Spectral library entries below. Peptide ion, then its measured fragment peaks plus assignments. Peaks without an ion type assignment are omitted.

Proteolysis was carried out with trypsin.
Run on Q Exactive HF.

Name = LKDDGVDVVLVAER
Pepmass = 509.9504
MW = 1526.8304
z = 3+
158.092(12) y1-NH3
171.113(9) internal VA
175.119(47) y1
185.165(23) internal VL-CO
213.159(10) internal VL
287.135(11) y2-NH3
304.162(10) y2
358.172(10) y3-NH3
375.199(39) y3
472.240(7) b4
474.266(72) y4
587.352(100) y5
686.417(24) y6
743.357(28) b7
842.421(16) b8
Est. probability: 98%

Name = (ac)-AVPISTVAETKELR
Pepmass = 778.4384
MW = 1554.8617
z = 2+
169.132(4) internal VP-CO
175.119(12) y1
183.149(100) internal PI-CO
197.128(6) internal VP
201.124(8) internal IS
211.144(40) internal PI
213.123(13) b2
280.165(11) internal PIS-H2O
288.203(25) y2
298.176(30) internal PIS
310.176(21) b3
399.228(5) y3-H2O
567.310(6) y10++
646.385(15) y5
672.374(9) y12++
775.433(19) y6
846.465(60) y7
945.535(24) y8
1046.576(24) y9
1116.584(6) y10-NH3
1133.614(67) y10
1246.681(14) y11
1343.758(32) y12
Est. probability: 99%

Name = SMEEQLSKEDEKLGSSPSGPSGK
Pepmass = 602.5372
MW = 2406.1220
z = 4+
129.102(100) y1-H2O
130.086(6) y1-NH3
147.113(8) y1
186.124(7) y2-H2O
187.108(3) y2-NH3
191.084(32) a2
204.134(6) y2
219.079(7) b2
240.134(15) internal LGS-H2O
258.145(3) internal LGS
291.166(3) y3
369.137(12) internal EEQ-H2O
387.149(5) internal EEQ
388.219(10) y4
445.238(12) y5
460.201(3) internal SKED
467.227(3) b8++
532.270(11) y6
611.314(3) y7-H2O
629.328(22) y7
716.354(7) y8
803.386(5) y9
842.402(3) y10-H2O
860.406(17) y10
973.486(9) y11
Est. probability: 99%